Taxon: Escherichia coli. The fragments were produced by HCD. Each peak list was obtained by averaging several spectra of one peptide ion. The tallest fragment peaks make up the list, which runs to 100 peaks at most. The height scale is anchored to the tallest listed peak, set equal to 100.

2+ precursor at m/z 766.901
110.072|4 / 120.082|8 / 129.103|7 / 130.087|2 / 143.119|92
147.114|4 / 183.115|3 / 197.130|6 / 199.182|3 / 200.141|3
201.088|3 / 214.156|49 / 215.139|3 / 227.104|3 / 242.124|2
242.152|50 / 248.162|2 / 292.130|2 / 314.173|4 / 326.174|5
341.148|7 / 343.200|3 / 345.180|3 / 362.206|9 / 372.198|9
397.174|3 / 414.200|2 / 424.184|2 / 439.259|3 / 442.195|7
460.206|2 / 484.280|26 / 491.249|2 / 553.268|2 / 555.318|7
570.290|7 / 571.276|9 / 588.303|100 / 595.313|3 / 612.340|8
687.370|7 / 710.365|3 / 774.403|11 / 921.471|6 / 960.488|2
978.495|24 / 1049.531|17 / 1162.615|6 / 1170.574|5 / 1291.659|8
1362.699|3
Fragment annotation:
147.11,y1 +K
248.16,y2 +T
362.21,y3 +N
491.25,y4 +E
588.30,y5 +P
687.37,y6 +V
774.40,y7 +S
921.47,y8 +F
978.50,y9 +G
1049.53,y10 +A
1162.62,y11 +L
1291.66,y12 +E
1362.70,y13 +A
242.15,b2 +(cam)-IA
484.28,b4 +EL
555.32,b5 +A
612.34,b6 +G
129.10,y1-H2O
130.09,y1-NH3
345.18,y3-NH3
570.29,y5-H2O
571.28,y5-NH3
960.49,y9-H2O
143.12,a1
214.16,a2
343.20,a3
197.13,int(VP)
201.09,int(AE)
227.10,int(PE)
292.13,int(GFS)
314.17,int(AEL)
326.17,int(VPE)
341.15,int(PEN)
442.20,int(PENT)
120.08,F immonium
Candidate: (cam)-IAELAGFSVPENTK 0.99
Mods: carbamidomethylation on the N-terminus; Formula: C68H109N17O23; Calculated monoisotopic mass: 1531.7882 Da; Share of listed intensity explained: 91%; Bonds covered: 13 of 13; Residues whose order the peaks leave open: none